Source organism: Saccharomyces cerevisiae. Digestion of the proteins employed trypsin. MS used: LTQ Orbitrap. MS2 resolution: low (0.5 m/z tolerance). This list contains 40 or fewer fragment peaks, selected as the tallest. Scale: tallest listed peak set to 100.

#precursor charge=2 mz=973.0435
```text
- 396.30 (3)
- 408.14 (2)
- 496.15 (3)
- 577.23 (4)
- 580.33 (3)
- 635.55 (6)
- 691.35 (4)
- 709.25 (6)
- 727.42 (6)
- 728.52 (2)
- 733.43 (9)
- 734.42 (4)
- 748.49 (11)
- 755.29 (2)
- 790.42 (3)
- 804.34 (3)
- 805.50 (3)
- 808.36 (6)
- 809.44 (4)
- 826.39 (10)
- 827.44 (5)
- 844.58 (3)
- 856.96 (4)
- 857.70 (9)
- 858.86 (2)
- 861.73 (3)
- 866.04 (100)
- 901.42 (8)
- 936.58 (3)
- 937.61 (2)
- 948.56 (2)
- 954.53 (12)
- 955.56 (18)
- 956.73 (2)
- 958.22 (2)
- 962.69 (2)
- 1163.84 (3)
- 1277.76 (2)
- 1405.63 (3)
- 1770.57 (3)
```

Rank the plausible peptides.
TIPVEQNNSTIINQLVR(+6.02)
How sure: confident, 99%

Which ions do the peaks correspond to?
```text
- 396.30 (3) unassigned
- 408.14 (2) unassigned
- 496.15 (3) unassigned
- 577.23 (4) unassigned
- 580.33 (3) unassigned
- 635.55 (6) y5
- 691.35 (4) unassigned
- 709.25 (6) unassigned
- 727.42 (6) unassigned
- 728.52 (2) unassigned
- 733.43 (9) unassigned
- 734.42 (4) unassigned
- 748.49 (11) y6
- 755.29 (2) unassigned
- 790.42 (3) unassigned
- 804.34 (3) unassigned
- 805.50 (3) unassigned
- 808.36 (6) unassigned
- 809.44 (4) unassigned
- 826.39 (10) unassigned
- 827.44 (5) unassigned
- 844.58 (3) y7-NH3
- 856.96 (4) unassigned
- 857.70 (9) unassigned
- 858.86 (2) unassigned
- 861.73 (3) y7
- 866.04 (100) y15++
- 901.42 (8) unassigned
- 936.58 (3) unassigned
- 937.61 (2) unassigned
- 948.56 (2) unassigned
- 954.53 (12) unassigned
- 955.56 (18) a9
- 956.73 (2) unassigned
- 958.22 (2) unassigned
- 962.69 (2) y8
- 1163.84 (3) y10
- 1277.76 (2) y11
- 1405.63 (3) y12
- 1770.57 (3) unassigned
```